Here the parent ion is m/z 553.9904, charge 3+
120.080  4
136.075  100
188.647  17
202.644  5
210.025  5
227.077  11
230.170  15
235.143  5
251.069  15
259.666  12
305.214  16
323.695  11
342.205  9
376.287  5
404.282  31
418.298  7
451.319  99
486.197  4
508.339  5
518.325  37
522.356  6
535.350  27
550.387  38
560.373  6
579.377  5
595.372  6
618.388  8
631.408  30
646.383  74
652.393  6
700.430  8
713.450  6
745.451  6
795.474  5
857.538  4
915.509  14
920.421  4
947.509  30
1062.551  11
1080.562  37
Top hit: [TMTpro]-VNQVSDYVK[TMTpro]
Reliability: 0.99
Mods: a TMTpro tag on the N-terminus and a TMTpro tag on K9 | Precursor error: +0.3 ppm | Explained intensity: 62% | Precursor neutral mass: 1658.949 Da
Fragment annotation: 451.319 y1 +K[TMTpro]; 550.387 y2 +V; 713.450 y3 +Y; 915.509 y5 +SD; 404.282 b1 +[TMTpro]-V; 518.325 b2 +N; 646.383 b3 +Q; 745.451 b4 +V; 947.509 b6 +SD; 376.287 a1; 618.388 a3; 136.075 immonium Y; 305.214 tag ion

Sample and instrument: Enzyme: trypsin. Spectra were acquired on Orbitrap Exploris 480. Charge deconvolution was applied to those fragments whose charge was readable.